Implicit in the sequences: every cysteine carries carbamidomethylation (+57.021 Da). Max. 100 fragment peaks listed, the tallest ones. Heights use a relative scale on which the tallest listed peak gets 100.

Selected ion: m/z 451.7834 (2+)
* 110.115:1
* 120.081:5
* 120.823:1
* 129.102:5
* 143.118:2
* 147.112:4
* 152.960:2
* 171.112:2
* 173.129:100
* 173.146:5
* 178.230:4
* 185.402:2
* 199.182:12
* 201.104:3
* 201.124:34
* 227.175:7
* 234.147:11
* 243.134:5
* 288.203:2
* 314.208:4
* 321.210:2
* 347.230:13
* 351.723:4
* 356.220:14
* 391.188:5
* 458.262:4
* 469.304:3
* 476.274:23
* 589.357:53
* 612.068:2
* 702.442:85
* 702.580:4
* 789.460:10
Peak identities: y1-H2O+ 129.102; y1+ 147.112; a2+ 173.129; internal-LI-CO 199.182; b2+ 201.124; internal-LI 227.175; y2+ 234.147; internal-IE 243.134; b3+ 314.208; y3+ 347.230; y6++ 351.723; internal-IIE 356.220; y4-H2O+ 458.262; internal-LIIE 469.304; y4+ 476.274; y5+ 589.357; y6+ 702.442
Leading candidate: SLIIELSK [99%]
Mods: none
Monoisotopic mass: 901.5484 Da
Mass error: +4.2 ppm
Cleavages seen: 6 of 7
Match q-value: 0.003
Observed mass: 901.552 Da
Stretches of unproven order: S1-L2

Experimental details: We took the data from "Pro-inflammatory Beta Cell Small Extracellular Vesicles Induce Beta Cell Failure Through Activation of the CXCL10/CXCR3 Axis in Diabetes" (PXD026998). This sample is of Mus musculus origin. Recorded for this sample: strain: MIN6; material: small extracellular vesicles from beta cells. Cleaved with trypsin. MS/MS on Orbitrap Fusion Lumos, fragmentation by HCD.